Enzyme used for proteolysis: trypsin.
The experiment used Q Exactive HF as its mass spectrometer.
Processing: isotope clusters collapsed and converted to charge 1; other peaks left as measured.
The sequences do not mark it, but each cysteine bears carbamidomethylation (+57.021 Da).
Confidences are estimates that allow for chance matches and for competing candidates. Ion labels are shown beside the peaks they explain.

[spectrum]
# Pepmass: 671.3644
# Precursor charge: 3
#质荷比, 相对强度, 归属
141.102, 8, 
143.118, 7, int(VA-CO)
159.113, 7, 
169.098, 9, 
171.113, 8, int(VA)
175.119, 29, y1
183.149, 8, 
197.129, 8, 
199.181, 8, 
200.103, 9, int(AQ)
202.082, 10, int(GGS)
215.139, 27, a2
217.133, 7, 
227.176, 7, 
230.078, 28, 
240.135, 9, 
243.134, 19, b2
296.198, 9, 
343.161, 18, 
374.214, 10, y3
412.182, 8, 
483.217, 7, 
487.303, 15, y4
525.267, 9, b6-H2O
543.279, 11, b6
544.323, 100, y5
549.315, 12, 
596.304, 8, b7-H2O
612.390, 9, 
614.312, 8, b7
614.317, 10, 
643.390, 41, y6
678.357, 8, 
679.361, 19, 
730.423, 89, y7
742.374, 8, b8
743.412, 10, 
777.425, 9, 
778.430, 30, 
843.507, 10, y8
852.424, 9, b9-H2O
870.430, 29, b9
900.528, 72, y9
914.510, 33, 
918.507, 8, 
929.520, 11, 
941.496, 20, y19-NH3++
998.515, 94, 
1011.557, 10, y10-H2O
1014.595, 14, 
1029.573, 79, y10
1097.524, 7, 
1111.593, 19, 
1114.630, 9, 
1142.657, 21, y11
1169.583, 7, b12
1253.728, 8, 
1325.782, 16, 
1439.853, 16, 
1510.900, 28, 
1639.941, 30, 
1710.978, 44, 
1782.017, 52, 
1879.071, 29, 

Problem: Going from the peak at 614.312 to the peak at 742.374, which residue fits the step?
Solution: The spacing comes out at 128.062. That corresponds to glutamine (Q), residue mass 128.059.

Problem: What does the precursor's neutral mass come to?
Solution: Evaluating 3 × (m/z − 1.00728) gives 2011.071 Da.

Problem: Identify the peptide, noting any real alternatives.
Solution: IEGGSVAQQIEGLSVGLQAR
Conf.: 0.99

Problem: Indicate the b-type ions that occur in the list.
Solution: b2, b6, b7, b8, b9 and b12.

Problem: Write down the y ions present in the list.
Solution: y1, y3, y4, y5, y6, y7, y8, y9, y10 and y11.

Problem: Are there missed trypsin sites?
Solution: There are none.